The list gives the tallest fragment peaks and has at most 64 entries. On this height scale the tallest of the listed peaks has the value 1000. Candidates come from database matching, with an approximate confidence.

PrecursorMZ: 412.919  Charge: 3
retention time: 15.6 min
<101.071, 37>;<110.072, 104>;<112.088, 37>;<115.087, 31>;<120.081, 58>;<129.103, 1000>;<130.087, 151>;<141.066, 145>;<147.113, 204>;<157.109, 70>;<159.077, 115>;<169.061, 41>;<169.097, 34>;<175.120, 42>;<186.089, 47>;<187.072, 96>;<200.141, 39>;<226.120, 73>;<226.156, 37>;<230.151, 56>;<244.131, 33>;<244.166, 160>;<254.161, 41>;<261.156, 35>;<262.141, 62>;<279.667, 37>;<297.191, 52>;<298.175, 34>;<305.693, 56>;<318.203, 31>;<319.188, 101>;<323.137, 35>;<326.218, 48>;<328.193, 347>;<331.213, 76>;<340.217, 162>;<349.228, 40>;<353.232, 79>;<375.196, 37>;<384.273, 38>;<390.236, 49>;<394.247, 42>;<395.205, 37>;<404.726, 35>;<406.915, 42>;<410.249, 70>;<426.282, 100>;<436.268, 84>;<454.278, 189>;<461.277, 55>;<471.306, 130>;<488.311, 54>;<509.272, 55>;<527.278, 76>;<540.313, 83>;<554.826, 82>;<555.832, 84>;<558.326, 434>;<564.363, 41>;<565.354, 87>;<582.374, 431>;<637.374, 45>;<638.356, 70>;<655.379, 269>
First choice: RPVTKPPAKDK (confidence 99%)
Mods: none; Molecular formula: C55H97N17O15; Theoretical neutral mass: 1235.7350 Da; Intensity explained: 70%; Backbone bonds with an ion: 9 of 10; Protein's organism: Mus musculus; Precursor neutral mass: 1235.735 Da; Residues the ladder does not order: R1-P2
Peak identities:
ion	m/z
y1	147.113
y2	262.141
y3	390.236
y4	461.277
y5	558.326
y5++	279.667
y6	655.379
y6++	328.193
b2	254.161
b3	353.232
b4	454.278
b5	582.374
b6++	340.217
b9++	488.311
y1-H2O	129.103
y1-NH3	130.087
y2-H2O	244.131
y5-H2O	540.313
y6-H2O	637.374
y6-NH3	638.356
y6-H2O++	319.188
b4-H2O	436.268
b5-H2O	564.363
b6-H2O++	331.213
a4	426.282
precursor-H2O+++	406.915
internal PA	169.097
internal AK	200.141
internal KP	226.156
internal TK	230.151
internal PAK	297.191
internal PVT	298.175
internal KPPA	394.247
internal PPAKD	509.272
imm R-NH3	112.088

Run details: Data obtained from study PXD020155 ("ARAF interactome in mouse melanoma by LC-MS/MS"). The sample was sourced from Mus musculus. The sample: strain: NRAS-mutated mouse melanoma cells; material: cultured melanoma cells; medium: HAM F-12 with 10% fetal bovine serum; extract: anti-ARAF immunoprecipitation, on-bead tryptic digest. Proteolysis was carried out with trypsin. Acquisition: HCD on Q Exactive HF-X.